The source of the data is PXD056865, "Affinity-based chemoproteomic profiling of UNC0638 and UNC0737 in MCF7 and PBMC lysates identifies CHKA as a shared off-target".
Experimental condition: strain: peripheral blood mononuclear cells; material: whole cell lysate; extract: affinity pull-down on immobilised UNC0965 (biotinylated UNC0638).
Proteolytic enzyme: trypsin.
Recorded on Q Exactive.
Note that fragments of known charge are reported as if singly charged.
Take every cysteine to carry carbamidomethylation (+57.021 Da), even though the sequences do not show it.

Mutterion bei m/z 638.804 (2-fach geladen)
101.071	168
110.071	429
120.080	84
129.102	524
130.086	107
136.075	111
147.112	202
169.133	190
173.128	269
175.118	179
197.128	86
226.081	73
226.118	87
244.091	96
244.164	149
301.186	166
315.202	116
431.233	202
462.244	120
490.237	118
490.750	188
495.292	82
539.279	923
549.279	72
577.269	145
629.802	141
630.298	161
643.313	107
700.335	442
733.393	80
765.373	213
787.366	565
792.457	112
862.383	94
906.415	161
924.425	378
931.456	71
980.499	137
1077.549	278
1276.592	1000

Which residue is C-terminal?
Arginine [R].

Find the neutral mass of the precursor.
That works out to 1275.593 Da: (m/z − 1.00728) × 2.

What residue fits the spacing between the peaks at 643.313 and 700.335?
The step is 57.022; glycine (G) has residue mass 57.021 and matches it.

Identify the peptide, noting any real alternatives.
[Gln->pyro-Glu]-QLQHSGPDQQR (confidence 99%)

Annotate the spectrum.
mz,ion
1276.59,precursor
787.37,y(7)
700.34,y(6)
110.07,H immonium
924.43,y(8)
431.23,y(3)
175.12,y(1)
101.07,Q immonium
630.30,precursor-H2O(2+)+i
906.42,y(8)-H2O
577.27,b(5)
629.80,precursor-H2O(2+)
462.24,a(4)
490.24,b(4)
643.31,y(5)
197.13,a(2)
549.28,a(5)

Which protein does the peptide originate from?
Tyrosine-protein kinase JAK3 (JAK3, P52333), residues 856 to 866.

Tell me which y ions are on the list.
y1, y3, y5, y6, y7 and y8.

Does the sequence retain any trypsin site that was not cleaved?
It has none.

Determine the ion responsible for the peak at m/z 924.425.
The ion y(8) accounts for m/z 924.425: the last 8 residues (HSGPDQQR), charge 1+.